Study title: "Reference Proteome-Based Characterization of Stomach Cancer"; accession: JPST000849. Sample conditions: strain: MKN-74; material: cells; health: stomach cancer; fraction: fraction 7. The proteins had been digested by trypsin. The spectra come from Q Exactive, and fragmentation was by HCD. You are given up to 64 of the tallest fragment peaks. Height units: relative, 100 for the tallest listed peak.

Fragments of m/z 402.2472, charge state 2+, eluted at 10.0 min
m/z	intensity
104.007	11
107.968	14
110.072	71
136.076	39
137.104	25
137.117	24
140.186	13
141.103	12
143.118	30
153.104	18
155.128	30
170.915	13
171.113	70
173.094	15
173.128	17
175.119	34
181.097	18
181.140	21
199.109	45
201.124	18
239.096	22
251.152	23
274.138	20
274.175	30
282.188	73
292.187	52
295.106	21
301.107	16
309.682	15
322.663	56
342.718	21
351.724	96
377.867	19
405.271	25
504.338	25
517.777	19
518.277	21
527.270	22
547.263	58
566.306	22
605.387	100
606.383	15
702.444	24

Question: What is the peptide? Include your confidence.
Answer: TPTVIHK(+8)
Confidence in the match: secure, 99%

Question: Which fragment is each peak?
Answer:
H immonium 110.07
y1-H2O 137.12
y1 155.13
a2 171.11
internal TV-CO 173.13
b2-H2O 181.10
b2 199.11
internal TV 201.12
internal IH 251.15
y2-H2O 274.18
y2 292.19
y6-H2O++ 342.72
y6++ 351.72
y3 405.27
y4 504.34
y5 605.39
y6 702.44